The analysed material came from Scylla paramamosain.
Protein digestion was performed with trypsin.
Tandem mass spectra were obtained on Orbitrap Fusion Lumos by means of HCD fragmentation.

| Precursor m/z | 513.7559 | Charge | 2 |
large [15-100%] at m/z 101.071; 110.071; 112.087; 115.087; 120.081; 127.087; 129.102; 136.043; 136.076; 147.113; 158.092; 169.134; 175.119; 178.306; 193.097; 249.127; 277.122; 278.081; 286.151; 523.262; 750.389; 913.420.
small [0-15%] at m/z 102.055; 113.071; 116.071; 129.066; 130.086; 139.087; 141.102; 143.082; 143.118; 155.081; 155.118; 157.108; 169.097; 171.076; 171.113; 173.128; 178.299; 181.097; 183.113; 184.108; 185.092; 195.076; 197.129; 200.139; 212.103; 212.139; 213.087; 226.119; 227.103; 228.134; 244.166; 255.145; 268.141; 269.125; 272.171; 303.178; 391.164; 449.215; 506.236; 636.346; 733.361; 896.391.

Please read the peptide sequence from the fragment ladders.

For the precursor at m/z 513.7559 in charge state 2+, the neutral mass is 1025.497 Da.

y series (read from the C-terminus; start 19.018, water plus a proton):
y1 175.119: +156.101 = R
y2 303.178: +128.059 = Q
y4 523.262: +220.084 = perhaps G + Y (order unknown)
y5 636.346: +113.084 = L/I
y6 750.389: +114.043 = N
y7 913.420: +163.031 = M(+31.99)
Last y -> MH+ (whole peptide): 113.08 = L/I

Beginning at a proton (1.007), read the b ions from the N-terminus:
b2 277.122: +276.115 = perhaps E + F (order unknown)
b3 391.164: +114.042 = N

These singly charged ions give only part of the sequence: LM[+31.9898]NL(220.084 Da)QR. Leu and Ile weigh the same, so both are written L.

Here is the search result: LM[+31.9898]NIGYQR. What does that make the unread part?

220.084: GY, 220.085 by calculation
The whole peptide comes to 1025.496 Da, against 1025.497 measured.

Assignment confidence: good, 90%
Fragment assignments: [(101.071, "imm Q"), (112.087, "imm R-NH3"), (136.076, "imm Y"), (143.118, "internal IG-CO"), (157.108, "y1-H2O"), (158.092, "y1-NH3"), (171.113, "internal IG"), (175.119, "y1"), (200.139, "internal NI-CO"), (228.134, "internal NI"), (249.127, "a2"), (277.122, "b2"), (278.081, "internal M[+31.9898]N"), (286.151, "y2-NH3"), (303.178, "y2"), (391.164, "b3"), (449.215, "y3-NH3"), (506.236, "y4-NH3"), (523.262, "y4"), (636.346, "y5"), (733.361, "y6-NH3"), (750.389, "y6"), (896.391, "y7-NH3"), (913.420, "y7")]